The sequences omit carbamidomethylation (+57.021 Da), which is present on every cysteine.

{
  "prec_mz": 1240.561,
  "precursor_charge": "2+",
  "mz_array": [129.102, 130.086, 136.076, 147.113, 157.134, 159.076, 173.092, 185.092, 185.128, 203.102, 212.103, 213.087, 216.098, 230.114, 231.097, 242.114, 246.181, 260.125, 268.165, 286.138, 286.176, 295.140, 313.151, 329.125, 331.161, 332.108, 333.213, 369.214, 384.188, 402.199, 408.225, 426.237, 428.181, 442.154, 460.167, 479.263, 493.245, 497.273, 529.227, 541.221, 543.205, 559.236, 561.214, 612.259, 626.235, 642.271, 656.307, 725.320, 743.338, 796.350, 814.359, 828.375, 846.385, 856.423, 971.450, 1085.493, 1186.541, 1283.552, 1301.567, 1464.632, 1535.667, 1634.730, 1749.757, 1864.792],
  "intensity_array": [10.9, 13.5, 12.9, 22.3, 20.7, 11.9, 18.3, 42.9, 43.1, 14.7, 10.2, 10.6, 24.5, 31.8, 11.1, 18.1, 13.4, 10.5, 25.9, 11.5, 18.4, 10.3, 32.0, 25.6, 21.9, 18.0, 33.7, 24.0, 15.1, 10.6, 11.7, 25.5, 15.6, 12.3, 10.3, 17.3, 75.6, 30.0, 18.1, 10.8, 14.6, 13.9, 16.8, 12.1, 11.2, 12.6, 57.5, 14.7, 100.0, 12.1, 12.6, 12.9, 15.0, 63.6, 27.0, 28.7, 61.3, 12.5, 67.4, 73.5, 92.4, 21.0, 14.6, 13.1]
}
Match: LATTGATDDVAYDTNDLSYCSVK
Conf.: 99%
Modified residues: only the fixed ones; Calculated mass: 2479.1061 Da; Intensity explained: 79%; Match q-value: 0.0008; Neutral mass: 2479.107 Da
Labelled peaks:
y6+: 743.34
y13+: 1535.67
y4+: 493.25
y12+: 1464.63
y11+: 1301.57
y7+: 856.42
y10+: 1186.54
y5+: 656.31
b2+: 185.13
int. TT-H2O: 185.09
y3+: 333.21
int. TGA: 230.11
b6-H2O+: 497.27
y9+: 1085.49
y8+: 971.45
b3-H2O+: 268.17
b5-H2O+: 426.24
int. TN: 216.10
b4-H2O+: 369.21
y1+: 147.11
int. ATTG: 331.16
y14+: 1634.73
a2+: 157.13
b3+: 286.18
int. AT: 173.09
int. TTG-H2O: 242.11
int. TDD: 332.11
b9+: 846.39
int. TT: 203.10
y15+: 1749.76
y1-NH3+: 130.09
y2+: 246.18
y16+: 1864.79
Imm-Y: 136.08
b9-H2O+: 828.38
y11-H2O+: 1283.55
int. TG: 159.08
int. DVA: 286.14
y1-H2O+: 129.10
int. TTG: 260.13
int. TGA-H2O: 212.10

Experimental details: Species listed for the study: Spodoptera frugiperda and Trichoplusia ni. Sample details: strain: Sf21; material: cells; extract: tryptic peptides, high pH reversed-phase prefractionated; method: MaxQuant Andromeda peak list, HCD FTMS. Digestion was done with trypsin. Multiply charged fragments may be listed at their singly charged m/z, since the data were charge-deconvoluted.